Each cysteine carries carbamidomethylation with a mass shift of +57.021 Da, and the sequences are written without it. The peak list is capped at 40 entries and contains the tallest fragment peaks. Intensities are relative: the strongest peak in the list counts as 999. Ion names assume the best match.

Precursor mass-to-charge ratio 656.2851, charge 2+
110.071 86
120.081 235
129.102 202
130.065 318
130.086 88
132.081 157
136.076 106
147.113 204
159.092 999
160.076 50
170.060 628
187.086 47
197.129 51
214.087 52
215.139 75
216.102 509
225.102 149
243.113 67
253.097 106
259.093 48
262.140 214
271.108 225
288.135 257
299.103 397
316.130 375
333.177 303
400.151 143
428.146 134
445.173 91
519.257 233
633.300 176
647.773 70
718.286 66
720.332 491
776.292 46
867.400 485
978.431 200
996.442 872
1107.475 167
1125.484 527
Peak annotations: y(1) 147.11; y(2) 262.14; y(3) 333.18; y(4) 519.26; y(5) 633.30; y(6) 720.33; y(7) 867.40; y(8) 996.44; y(9) 1125.48; b(2) 316.13; b(3) 445.17; y(1)-18 129.10; y(1)-17 130.09; y(8)-18 978.43; y(9)-18 1107.48; b(6)-17 776.29; a(2) 288.14; precursor-17(2+) 647.77; internal EE 259.09; immonium F 120.08; immonium W 159.09
Sequence: WEEFSNWADK
How sure: 0.99
Precursor mass error: -0.9 ppm
Share of listed intensity explained: 65%
Bonds covered: 9 of 9

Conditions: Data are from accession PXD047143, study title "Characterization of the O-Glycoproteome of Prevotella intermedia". Source organism: Prevotella intermedia ATCC 25611 = DSM 20706. Sample details: strain: ATCC 25611. The digestion used trypsin. Instrument used: Orbitrap Fusion Lumos.